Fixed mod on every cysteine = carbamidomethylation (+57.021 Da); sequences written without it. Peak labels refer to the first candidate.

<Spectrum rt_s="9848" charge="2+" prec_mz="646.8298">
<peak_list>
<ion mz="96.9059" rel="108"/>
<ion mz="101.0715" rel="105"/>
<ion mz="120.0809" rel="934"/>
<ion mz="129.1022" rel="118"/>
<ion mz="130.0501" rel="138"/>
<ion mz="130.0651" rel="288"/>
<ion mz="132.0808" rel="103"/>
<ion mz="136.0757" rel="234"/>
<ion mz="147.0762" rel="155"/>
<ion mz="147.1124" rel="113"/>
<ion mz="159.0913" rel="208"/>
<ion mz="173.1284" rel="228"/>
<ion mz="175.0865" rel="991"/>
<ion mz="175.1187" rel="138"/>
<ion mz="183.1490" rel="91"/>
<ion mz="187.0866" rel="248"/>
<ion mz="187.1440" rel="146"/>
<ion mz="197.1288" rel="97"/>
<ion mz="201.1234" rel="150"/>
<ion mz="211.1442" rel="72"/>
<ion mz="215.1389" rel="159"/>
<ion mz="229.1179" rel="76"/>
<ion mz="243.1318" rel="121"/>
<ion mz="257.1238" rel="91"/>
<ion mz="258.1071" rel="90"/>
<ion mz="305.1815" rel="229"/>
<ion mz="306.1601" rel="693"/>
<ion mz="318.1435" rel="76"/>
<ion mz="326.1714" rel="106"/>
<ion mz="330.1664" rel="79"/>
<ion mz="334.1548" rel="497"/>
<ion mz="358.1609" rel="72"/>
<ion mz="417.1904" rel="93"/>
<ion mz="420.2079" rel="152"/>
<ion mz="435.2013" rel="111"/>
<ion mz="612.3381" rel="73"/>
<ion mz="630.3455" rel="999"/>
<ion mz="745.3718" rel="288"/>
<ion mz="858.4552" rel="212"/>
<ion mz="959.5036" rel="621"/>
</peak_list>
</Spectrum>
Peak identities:
630.35  y6
120.08  Imm-F
306.16  a2
959.50  y9
334.15  b2
745.37  y7
305.18  y3
858.46  y8
159.09  Imm-W
215.14  int. TL
420.21  y4
201.12  int. LD-CO
187.14  int. TL-CO
129.10  y1-H2O
147.11  y1
435.20  b3
326.17  int. LDP
197.13  int. TL-H2O
417.19  b3-H2O
183.15  int. PI-CO
330.17  int. TLD
229.12  int. LD
612.34  y6-H2O
211.14  int. PI
Possible sequences:
  FWTLDPIDGTK [0.99]
Mods: none
Elemental formula: C61H89N13O18
Share of listed intensity explained: 66%
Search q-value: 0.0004
Observed mass: 1291.645 Da
Order not shown by the fragments: F1-W2, P6-I7, G9-T10

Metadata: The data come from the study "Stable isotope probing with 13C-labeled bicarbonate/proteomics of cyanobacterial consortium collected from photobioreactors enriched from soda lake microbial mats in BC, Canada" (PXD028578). The sample was obtained from Phormidium sp. OSCR. The sample: material: cell pellet; treatment: 13C-bicarbonate (2% 13C); setting: stirred photobioreactor, 16:8 h light:dark. Enzymatic digestion was performed using trypsin. The mass spectrometer used was Q Exactive, with HCD as the fragmentation method.